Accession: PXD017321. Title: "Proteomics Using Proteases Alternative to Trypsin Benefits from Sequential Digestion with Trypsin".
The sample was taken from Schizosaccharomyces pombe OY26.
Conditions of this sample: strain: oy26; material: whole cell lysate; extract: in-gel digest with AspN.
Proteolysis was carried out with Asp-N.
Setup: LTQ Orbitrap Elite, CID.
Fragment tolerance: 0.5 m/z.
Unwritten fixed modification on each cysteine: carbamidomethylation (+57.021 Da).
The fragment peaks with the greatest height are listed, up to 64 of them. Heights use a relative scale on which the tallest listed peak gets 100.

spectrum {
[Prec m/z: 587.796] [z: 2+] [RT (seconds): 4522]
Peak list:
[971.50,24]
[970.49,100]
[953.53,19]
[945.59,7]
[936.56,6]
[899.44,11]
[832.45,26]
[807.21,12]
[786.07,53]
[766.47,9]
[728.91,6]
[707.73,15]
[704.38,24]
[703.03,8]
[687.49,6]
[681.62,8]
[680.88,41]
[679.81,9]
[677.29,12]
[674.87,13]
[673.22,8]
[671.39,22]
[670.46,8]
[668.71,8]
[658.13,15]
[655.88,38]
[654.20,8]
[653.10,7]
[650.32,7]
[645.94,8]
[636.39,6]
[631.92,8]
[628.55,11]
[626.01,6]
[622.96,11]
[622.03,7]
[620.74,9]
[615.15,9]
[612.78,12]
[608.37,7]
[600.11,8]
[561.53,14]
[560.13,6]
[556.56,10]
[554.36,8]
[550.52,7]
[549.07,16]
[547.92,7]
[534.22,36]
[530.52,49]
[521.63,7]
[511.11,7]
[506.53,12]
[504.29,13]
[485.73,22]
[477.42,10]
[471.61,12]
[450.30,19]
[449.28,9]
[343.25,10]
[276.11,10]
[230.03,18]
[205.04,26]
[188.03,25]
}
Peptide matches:
#1 DNIKLSNNAW - confident
Cleavages seen: 7 of 9
Protein: Coronin-like protein crn1 (crn1, O13923)
Protein positions: 26-35
Taxon: Schizosaccharomyces pombe
Neutral mass: 1173.577 Da
Residues whose order the peaks leave open: L5-S6
Fragment matches: b9 (970.49), y9²⁺ (530.52), y1 (205.04), y7 (832.45), b9+i (971.50), y6 (704.38), b6 (671.39), b9-NH3 (953.53), b2 (230.03), y4 (504.29), b8 (899.44), b3 (343.25), y2 (276.11), y8 (945.59)